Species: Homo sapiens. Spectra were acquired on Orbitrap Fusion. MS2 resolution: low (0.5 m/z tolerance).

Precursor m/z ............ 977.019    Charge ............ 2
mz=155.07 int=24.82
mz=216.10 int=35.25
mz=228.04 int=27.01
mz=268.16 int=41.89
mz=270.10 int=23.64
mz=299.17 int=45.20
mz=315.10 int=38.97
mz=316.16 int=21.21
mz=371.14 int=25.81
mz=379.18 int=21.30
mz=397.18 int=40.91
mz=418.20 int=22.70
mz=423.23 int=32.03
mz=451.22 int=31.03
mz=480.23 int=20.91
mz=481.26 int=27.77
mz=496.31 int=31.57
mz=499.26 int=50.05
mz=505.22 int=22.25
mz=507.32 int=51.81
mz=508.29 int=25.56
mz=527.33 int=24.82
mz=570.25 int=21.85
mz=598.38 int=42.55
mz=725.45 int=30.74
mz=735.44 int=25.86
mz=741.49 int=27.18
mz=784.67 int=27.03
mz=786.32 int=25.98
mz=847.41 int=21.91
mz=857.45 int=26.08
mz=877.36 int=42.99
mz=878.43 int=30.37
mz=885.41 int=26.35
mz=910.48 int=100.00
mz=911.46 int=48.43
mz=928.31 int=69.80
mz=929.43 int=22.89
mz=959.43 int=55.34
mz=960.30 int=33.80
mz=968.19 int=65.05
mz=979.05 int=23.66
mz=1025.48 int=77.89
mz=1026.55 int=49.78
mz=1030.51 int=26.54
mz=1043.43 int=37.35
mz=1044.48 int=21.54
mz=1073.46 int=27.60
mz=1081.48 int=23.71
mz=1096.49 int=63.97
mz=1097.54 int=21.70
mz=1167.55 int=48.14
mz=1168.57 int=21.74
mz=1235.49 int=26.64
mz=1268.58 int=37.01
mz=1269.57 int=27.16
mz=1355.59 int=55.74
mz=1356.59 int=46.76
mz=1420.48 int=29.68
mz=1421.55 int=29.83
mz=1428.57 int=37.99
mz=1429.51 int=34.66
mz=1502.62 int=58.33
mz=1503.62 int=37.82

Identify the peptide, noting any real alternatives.
K[+8.0142]SQVFSTAADGQTQVEIK[+8.0142]
Confidence: 99%

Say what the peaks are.
155.07: y1, 268.16: y2, 379.18: y3-H2O, 397.18: y3, 423.23: a4, 451.22: b4, 496.31: y4, 570.25: a5, 598.38: b5, 725.45: y6, 786.32: b7, 857.45: b8, 910.48: y8, 911.46: y8 M+1, 928.31: b9, 929.43: b9 M+1, 968.19: p-H2O++, 1025.48: y9, 1026.55: y9 M+1, 1043.43: b10, 1044.48: b10 M+1, 1096.49: y10, 1097.54: y10 M+1, 1167.55: y11, 1168.57: y11 M+1, 1268.58: y12, 1269.57: y12 M+1, 1355.59: y13, 1356.59: y13 M+1, 1502.62: y14, 1503.62: y14 M+1